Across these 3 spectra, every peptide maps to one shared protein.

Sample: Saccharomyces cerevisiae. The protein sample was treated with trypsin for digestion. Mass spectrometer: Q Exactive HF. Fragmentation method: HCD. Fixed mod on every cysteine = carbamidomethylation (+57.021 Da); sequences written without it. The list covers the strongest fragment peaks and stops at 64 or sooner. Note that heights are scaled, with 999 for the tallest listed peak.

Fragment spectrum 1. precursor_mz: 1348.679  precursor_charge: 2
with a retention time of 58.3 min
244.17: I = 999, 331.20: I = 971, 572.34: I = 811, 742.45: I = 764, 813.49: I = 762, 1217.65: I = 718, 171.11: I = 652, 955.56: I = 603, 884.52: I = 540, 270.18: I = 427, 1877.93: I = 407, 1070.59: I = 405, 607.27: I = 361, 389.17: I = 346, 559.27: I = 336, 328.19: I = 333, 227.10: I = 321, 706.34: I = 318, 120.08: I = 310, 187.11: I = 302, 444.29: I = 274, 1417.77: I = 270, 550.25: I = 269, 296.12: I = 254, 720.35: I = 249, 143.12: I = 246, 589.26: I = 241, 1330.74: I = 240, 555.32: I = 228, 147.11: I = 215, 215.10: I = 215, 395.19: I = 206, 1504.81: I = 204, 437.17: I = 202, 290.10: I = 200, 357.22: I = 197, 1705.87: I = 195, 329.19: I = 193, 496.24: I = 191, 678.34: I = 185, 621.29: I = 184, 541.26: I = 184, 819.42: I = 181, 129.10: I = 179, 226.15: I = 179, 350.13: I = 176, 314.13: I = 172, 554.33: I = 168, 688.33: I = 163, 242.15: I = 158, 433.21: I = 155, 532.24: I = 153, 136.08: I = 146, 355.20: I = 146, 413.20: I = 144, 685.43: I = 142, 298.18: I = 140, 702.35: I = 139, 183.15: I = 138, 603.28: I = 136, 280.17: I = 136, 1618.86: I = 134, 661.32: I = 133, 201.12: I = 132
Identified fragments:
147.11: y1 +K
244.17: y2 +P
331.20: y3 +S
444.29: y4 +L
572.34: y5 +Q
685.43: y6 +I
742.45: y7 +G
813.49: y8 +A
884.52: y9 +A
955.56: y10 +A
1070.59: y11 +D
1217.65: y12 +F
1330.74: y13 +I
1417.77: y14 +S
1504.81: y15 +S
1618.86: y16 +N
1705.87: y17 +S
1877.93: y19 +GD
171.11: b2 +AV
270.18: b3 +V
357.22: b4 +S
559.27: b6 +SD
706.34: b7 +F
819.42: b8 +L
129.10: y1-H2O
226.15: y2-H2O
554.33: y5-H2O
555.32: y5-NH3
541.26: b6-H2O
688.33: b7-H2O
143.12: a2
678.34: a7
187.11: VS internal
201.12: SI internal
242.15: IQ internal
280.17: LSP-H2O internal
290.10: SSD internal
298.18: LSP internal
329.19: QLS internal
350.13: SDF internal
389.17: VSSD internal
433.21: DFLG internal
437.17: SSDF internal
120.08: imm. F
What it could be:
1. AVVSSDFLGDSNSSIFDAAAGIQLSPK (0.99)

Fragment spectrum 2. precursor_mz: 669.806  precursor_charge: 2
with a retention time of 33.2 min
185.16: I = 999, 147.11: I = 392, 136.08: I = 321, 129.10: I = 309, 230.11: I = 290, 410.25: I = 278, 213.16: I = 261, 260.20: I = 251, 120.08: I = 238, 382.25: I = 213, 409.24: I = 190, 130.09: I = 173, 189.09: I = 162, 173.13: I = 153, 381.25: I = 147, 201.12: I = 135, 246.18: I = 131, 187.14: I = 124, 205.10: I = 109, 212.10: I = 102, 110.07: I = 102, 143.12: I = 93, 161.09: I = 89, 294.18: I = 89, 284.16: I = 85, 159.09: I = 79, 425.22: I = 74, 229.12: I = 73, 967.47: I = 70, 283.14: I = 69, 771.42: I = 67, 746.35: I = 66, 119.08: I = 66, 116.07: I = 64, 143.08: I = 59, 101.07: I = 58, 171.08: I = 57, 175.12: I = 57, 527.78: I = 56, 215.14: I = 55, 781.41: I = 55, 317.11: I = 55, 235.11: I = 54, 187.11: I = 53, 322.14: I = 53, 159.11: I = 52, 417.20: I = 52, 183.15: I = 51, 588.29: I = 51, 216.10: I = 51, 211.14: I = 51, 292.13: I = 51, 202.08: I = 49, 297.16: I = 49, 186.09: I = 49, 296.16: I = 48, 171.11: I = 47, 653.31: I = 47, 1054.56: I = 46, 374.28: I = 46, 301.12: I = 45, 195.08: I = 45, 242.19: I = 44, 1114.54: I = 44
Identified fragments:
147.11: y1 +K
294.18: y2 +F
425.22: y3 +M
588.29: y4 +Y
746.35: y6 +SA
201.12: b2 +IS
129.10: y1-H2O
130.09: y1-NH3
173.13: a2
317.11: SND internal
322.14: YSA internal
120.08: imm. F
136.08: imm. Y
What it could be:
1. ISNDYSAYMFK (0.99)

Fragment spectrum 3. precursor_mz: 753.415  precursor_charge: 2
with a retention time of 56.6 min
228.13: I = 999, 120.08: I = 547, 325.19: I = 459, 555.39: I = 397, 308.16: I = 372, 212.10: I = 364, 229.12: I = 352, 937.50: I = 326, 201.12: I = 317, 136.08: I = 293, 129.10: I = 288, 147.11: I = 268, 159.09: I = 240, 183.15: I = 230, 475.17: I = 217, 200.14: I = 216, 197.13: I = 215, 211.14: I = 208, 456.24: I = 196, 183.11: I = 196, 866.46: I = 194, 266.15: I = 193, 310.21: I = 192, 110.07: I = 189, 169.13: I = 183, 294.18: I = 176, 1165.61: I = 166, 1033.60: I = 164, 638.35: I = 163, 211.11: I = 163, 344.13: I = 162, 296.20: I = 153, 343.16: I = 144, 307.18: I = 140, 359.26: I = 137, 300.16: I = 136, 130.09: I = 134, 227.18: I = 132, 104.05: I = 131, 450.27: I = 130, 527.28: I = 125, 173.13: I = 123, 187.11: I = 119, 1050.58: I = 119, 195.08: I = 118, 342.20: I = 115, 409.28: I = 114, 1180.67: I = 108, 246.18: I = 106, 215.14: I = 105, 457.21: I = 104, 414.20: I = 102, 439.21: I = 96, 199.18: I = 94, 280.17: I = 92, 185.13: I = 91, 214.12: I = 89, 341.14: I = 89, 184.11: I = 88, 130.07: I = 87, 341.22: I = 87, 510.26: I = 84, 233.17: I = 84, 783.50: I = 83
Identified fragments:
147.11: y1 +K
294.18: y2 +F
450.27: y4 +GV
638.35: y6 +ST
866.46: y8 +ID
937.50: y9 +A
1050.58: y10 +I
1165.61: y11 +D
228.13: b2 +LN
341.22: b3 +I
456.24: b4 +D
129.10: y1-H2O
130.09: y1-NH3
211.11: b2-NH3
200.14: a2
300.16: DIA internal
342.20: IDI internal
343.16: NID internal
120.08: imm. F
What it could be:
1. LNIDIAIDSTGVFK (0.99)

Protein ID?
Glyceraldehyde-3-phosphate dehydrogenase 2 (TDH2, P00358).

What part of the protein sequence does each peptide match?
ISNDYSAYMFK (36-46), LNIDIAIDSTGVFK (88-101), AVVSSDFLGDSNSSIFDAAAGIQLSPK (278-304).

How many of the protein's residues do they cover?
Sequence coverage is 16% (52 of 332 residues).